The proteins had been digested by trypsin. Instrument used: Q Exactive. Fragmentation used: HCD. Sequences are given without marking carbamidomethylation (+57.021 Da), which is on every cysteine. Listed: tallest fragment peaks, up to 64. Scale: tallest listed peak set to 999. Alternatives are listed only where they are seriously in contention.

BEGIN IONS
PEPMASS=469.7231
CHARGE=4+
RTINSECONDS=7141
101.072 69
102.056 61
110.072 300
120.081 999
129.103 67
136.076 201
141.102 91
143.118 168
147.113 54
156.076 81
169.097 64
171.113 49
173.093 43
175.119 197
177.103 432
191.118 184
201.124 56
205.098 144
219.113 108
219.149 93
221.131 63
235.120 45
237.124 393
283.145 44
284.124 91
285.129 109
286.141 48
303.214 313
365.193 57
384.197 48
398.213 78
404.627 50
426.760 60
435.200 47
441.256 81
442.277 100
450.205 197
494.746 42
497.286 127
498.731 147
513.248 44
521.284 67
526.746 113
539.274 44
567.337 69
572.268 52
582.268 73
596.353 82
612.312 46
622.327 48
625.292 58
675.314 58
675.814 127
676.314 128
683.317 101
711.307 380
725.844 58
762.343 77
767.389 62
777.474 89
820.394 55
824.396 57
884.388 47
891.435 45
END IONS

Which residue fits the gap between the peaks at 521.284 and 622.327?
Here the gap is 101.043, a match for threonine (T) with its residue mass of 101.048.

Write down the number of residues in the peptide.
15 residues in total.

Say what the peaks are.
175.119 [y1 +R] | 365.193 [y2 +W(kyn)] | 521.284 [y4 +GV] | 622.327 [y5 +T] | 884.388 [y7 +DM(ox)] | 526.746 [y9^2+ +PA] | 435.200 [b3 +YRD] | 582.268 [b4 +F] | 711.307 [b5 +E] | 824.396 [b6 +I] | 820.394 [y7-CH4SO] | 891.435 [y8-CH4SO] | 494.746 [y9-CH4SO^2+] | 683.317 [a5] | 284.124 [internal PAD] | 102.056 [immonium E] | 120.081 [immonium F] | 136.076 [immonium Y]

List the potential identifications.
YRDFEIPADM(ox)TGVW(kyn)R (probable)

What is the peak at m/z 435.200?
m/z 435.200 corresponds to b3, i.e. the first 3 residues (YRD), charge 1+.

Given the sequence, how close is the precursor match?
The theoretical m/z is 469.7228, which gives an error of +0.6 ppm.